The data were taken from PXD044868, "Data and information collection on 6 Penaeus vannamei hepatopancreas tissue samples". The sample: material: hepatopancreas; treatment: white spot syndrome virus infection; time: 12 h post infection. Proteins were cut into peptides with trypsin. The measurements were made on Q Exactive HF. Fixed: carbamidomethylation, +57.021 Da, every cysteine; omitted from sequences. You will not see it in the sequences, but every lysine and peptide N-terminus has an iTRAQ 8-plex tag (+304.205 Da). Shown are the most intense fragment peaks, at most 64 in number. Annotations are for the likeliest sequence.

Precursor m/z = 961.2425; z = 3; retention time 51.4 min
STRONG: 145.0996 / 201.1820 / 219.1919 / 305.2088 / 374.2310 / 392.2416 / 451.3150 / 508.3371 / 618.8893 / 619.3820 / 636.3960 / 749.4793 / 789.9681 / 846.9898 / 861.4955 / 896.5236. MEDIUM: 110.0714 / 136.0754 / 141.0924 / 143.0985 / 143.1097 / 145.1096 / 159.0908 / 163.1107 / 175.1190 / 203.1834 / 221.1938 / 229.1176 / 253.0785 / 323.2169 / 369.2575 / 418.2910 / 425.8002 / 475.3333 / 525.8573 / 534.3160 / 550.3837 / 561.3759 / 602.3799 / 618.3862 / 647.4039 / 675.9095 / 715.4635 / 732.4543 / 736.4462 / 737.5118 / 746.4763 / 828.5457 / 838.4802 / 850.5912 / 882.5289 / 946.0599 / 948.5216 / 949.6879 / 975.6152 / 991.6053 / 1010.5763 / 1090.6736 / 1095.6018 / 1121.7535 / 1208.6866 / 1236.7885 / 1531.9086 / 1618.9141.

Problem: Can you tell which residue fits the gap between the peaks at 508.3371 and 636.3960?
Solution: Gap 128.0589: glutamine (Q), residue mass 128.0586.

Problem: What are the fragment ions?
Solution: 451.3150: y1, 508.3371: y2, 636.3960: y3, 749.4793: y4, 991.6053: y6, 1090.6736: y7, 1531.9086: y11, 737.5118: b1, 369.2575: b1++, 850.5912: b2, 425.8002: b2++, 475.3333: b3++, 525.8573: b4++, 1121.7535: b5, 561.3759: b5++, 1236.7885: b6, 618.8893: b6++, 675.9095: b7++, 732.4543: b8++, 789.9681: b9++, 846.9898: b10++, 896.5236: b11++, 946.0599: b12++, 1010.5763: b13++, 618.3862: y3-H2O, 838.4802: b10-NH3++, 229.1176: internal LD, 305.2088: cleaved tag

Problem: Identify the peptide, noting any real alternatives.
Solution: KIVTAN[Deamidated]NLDNVVEIIQGK (confidence 99%)

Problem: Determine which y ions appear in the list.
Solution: y1, y2, y3, y4, y6, y7 and y11.

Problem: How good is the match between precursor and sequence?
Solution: A theoretical m/z of 961.2424 puts the error at +0.2 ppm.

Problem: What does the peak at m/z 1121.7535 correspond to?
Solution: Ion b5 is the peak at m/z 1121.7535: the first 5 residues (KIVTA), charge 1+.

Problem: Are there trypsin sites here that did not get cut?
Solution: 1, on the C-terminal side of K1.